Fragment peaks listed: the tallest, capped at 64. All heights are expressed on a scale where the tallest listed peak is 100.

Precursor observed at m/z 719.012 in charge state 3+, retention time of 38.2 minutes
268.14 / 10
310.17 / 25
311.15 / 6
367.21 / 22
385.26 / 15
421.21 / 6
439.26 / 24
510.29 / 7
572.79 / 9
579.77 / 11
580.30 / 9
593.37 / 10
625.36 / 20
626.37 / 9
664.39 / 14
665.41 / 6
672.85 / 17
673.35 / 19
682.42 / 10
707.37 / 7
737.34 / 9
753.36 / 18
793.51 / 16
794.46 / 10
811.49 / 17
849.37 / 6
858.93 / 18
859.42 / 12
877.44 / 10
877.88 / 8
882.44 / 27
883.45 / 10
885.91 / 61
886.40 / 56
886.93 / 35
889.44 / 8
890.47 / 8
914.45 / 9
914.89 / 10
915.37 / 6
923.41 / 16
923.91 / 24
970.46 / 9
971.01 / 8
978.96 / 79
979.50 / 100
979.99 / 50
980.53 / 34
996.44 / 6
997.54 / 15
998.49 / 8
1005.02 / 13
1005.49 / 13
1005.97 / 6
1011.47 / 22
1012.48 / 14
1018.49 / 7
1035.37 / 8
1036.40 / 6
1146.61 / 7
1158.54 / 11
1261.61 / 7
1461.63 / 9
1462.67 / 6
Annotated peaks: 978.96 y16^2+, 885.91 y14^2+, 882.44 y7, 310.17 y2, 923.91 b16^2+, 439.26 y3, 1011.47 y8, 367.21 b4-H2O, 625.36 y5, 858.93 b15^2+, 753.36 y6, 672.85 y10^2+, 811.49 b8, 793.51 b8-H2O, 997.54 b9, 385.26 b4, 1012.48 y8 isotope, 1005.02 b17^2+, 579.77 y9^2+, 1158.54 y9, 794.46 b8-H2O isotope, 682.42 b7, 268.14 b3-H2O, 883.45 y7 isotope, 737.34 y11^2+, 572.79 b10^2+, 626.37 y5 isotope, 914.45 b16-H2O^2+, 998.49 b9 isotope, 510.29 y4, 421.21 y3-H2O
Peptide: VVSVPSLEWFEEQDAEYK
How sure: very high, 99%
Chemical formula: C99H143N21O33; Explained intensity: 52%; Bonds covered: 13 of 17; Protein match: Transketolase (Blon_1096, B7GQV6); Residues: 612-629; Order not shown by the fragments: S3-V4, P5-L7

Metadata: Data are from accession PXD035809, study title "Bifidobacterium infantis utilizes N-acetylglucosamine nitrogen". The study covers Bifidobacterium longum subsp. infantis and Bifidobacterium longum subsp. infantis ATCC 15697 = JCM 1222 = DSM 20088. Sample conditions: strain: ATCC 15697 (UMA 272); material: cells; medium: modified MRS with L-cysteine 0.03% only; time: mid-exponential phase. The sample was digested using trypsin. Instrument = Orbitrap Fusion. Fragment masses are of low resolution, good to about 0.5 m/z.